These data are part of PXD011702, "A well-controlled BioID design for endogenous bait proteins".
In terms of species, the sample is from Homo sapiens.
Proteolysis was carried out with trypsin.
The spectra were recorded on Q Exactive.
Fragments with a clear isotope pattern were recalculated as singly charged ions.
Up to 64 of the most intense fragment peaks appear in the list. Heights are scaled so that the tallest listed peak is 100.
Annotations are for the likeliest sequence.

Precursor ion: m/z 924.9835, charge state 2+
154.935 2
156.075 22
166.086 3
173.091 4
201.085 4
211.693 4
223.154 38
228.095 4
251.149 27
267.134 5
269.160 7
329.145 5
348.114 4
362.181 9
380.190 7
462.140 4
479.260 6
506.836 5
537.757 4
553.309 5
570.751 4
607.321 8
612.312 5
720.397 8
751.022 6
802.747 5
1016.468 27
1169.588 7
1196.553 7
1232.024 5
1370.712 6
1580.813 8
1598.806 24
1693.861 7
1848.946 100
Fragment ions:
156.075 → y1 +H
269.160 → y2 +L
553.309 → y5 +GNI
1016.468 → y9
1370.712 → y12 +QIL
1598.806 → y14 +EV
251.149 → b2 +HI
380.190 → b3 +E
479.260 → b4 +V
607.321 → b5 +Q
720.397 → b6 +I
1580.813 → b14
1693.861 → b15 +L
362.181 → b3-H2O
223.154 → a2
1848.946 → parent
Peptide: HIEVQILGDQYGNILH
Probability correct: 0.99
Mods: none | Elemental formula: C83H129N23O25 | Mass error: -0.3 ppm | Explained intensity: 78% | Backbone bonds with an ion: 9 of 15 | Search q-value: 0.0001 | From protein: Pyruvate carboxylase, mitochondrial (PC, P11498) | Species: Homo sapiens | Precursor neutral mass: 1847.952 Da | Specificity: one end was not made by the enzyme